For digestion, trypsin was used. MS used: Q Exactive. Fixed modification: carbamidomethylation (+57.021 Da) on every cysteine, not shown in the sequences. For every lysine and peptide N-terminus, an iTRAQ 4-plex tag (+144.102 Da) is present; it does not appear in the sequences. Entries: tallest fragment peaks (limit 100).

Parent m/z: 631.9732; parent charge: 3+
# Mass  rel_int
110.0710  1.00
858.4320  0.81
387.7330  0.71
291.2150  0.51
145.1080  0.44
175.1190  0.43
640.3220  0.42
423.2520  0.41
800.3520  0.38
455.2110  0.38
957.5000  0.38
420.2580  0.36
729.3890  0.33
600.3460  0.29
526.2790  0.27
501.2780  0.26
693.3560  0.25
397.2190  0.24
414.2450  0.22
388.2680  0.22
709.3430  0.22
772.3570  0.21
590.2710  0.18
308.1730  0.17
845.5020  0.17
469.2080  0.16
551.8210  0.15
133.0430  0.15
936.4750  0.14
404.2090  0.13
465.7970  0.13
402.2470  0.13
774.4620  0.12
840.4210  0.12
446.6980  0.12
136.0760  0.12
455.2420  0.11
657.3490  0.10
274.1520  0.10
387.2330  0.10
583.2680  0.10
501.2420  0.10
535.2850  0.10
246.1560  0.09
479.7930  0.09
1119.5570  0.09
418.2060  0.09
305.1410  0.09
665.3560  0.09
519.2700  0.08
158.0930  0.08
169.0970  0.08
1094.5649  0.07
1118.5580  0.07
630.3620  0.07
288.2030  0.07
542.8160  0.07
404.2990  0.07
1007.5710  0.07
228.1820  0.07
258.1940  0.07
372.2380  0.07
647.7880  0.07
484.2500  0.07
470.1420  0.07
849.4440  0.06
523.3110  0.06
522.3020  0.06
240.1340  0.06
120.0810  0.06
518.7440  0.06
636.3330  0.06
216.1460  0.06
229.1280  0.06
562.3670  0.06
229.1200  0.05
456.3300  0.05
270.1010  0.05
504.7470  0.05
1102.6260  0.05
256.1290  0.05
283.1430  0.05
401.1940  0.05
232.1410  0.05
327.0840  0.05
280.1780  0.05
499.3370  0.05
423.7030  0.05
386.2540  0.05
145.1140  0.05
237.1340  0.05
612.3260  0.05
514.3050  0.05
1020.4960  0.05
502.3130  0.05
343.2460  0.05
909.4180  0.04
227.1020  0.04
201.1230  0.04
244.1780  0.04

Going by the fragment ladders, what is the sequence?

With m/z 631.9732 and charge 3+, the precursor has a neutral mass of 1892.898 Da.

y ladder, starting at 19.018 for water plus a proton, read from the C-terminus:
y1 175.1190: +156.1012 = R
y2 246.1560: +71.0370 = A
y4 414.2450: +168.0890 = perhaps A + P (order unknown)
y5 501.2780: +87.0330 = S
y6 600.3460: +99.0680 = V
y7 729.3890: +129.0430 = E
y8 858.4320: +129.0430 = E
y9 957.5000: +99.0680 = V
y10 1094.5649: +137.0649 = H
Final y -> MH+: 799.34 = a gap that this step does not resolve

We read the b series from the N-terminus, starting from a proton (1.007):
b1 308.1730: +307.1657 = Y with the terminal +144.10
b2 455.2420: +147.0690 = F
b3 526.2790: +71.0370 = A
b4 640.3220: +114.0430 = N
b5 800.3520: +160.0300 = C(+57.02)

Putting the steps together: YFANCHVEEVS{168.0890}AR. This is not a full sequence.

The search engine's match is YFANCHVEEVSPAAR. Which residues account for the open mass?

168.0890 = PA (calculated 168.090)
Its calculated mass is 1892.896 Da, and the precursor gives 1892.898.

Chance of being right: 99%
Annotated peaks: 110.07 (imm H), 120.08 (imm F), 133.04 (imm C(cam)), 136.08 (imm Y), 145.11 (cleaved tag), 158.09 (y1-NH3+), 169.10 (int(PA)), 175.12 (y1+), 201.12 (int(VE-CO)), 229.12 (int(VE)), 229.13 (y2-NH3+), 237.13 (int(HV)), 240.13 (int(PAA)), 246.16 (y2+), 256.13 (int(SPA)), 280.18 (a1+), 308.17 (b1+), 397.22 (y4-NH3+), 414.25 (y4+), 455.24 (b2+), 469.21 (b6++), 484.25 (y5-NH3+), 501.28 (y5+), 518.74 (b7++), 526.28 (b3+), 583.27 (b8++), 600.35 (y6+), 612.33 (a4+), 640.32 (b4+), 647.79 (b9++), 729.39 (y7+), 772.36 (a5+), 800.35 (b5+), 840.42 (y8-H2O+), 858.43 (y8+), 957.50 (y9+), 1094.56 (y10+)